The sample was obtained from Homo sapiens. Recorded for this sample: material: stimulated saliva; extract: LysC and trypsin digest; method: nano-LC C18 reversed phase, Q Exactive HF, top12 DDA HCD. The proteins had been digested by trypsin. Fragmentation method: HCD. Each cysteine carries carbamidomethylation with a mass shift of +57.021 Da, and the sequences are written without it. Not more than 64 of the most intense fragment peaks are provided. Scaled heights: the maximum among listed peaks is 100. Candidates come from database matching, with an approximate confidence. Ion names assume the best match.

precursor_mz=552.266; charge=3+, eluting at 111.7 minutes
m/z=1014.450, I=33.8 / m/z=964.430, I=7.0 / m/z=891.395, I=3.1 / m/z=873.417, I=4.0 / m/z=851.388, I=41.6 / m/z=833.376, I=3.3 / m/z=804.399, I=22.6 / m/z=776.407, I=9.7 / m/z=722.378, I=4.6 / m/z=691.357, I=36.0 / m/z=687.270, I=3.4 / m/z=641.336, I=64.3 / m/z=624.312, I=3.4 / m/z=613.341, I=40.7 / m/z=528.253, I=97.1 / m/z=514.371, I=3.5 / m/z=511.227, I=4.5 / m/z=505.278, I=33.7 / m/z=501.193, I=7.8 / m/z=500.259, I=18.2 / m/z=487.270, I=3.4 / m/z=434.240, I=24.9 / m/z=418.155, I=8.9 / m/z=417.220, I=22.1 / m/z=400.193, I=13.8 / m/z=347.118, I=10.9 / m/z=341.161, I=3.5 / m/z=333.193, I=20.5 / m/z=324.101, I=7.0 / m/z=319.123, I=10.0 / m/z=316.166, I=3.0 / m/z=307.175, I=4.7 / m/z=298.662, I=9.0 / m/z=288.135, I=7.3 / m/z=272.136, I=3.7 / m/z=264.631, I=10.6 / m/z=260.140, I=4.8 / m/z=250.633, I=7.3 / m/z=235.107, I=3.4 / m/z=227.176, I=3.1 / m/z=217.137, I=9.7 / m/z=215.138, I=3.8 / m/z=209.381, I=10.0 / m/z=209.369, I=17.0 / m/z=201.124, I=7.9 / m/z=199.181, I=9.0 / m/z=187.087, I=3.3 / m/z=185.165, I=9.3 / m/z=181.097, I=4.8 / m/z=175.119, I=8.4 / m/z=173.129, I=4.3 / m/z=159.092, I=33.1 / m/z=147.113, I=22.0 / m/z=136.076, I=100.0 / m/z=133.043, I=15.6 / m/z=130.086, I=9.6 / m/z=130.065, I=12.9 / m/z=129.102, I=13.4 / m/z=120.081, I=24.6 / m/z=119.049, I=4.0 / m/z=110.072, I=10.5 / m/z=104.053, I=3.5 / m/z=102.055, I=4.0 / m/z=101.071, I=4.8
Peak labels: y1 +K = 147.113, y2 +W = 333.193, y3 +T = 434.240, y4 +A = 505.278, y5 +W = 691.357, y6 +C = 851.388, y7 +Y = 1014.450, b2 +DR = 272.136, b3 +Q = 400.193, b4 +Q = 528.253, b4(2+) = 264.631, b5 +I = 641.336, b6 +Y = 804.399, b7 +C = 964.430, y1-H2O = 129.102, y1-NH3 = 130.086, y2-NH3 = 316.166, y4-H2O = 487.270, y6-H2O = 833.376, b4-NH3 = 511.227, b5-NH3 = 624.312, a4 = 500.259, a5 = 613.341, a6 = 776.407, internal TW-CO = 260.140, internal TW = 288.135, internal CW-CO = 319.123, internal YC = 324.101, internal CW = 347.118, internal CWA = 418.155, immonium Q = 101.071, immonium C(cam) = 133.043, immonium Y = 136.076, immonium W = 159.092
What it could be: {"DRQQIYCWATWK": "99%"}
Modified residues: only the fixed ones | Elemental formula: C75H107N21O20S | Calculated mass: 1653.7722 Da | Matched intensity: 77% | Cleavages seen: 10 of 11 | Species: Homo sapiens | Precursor neutral mass: 1653.776 Da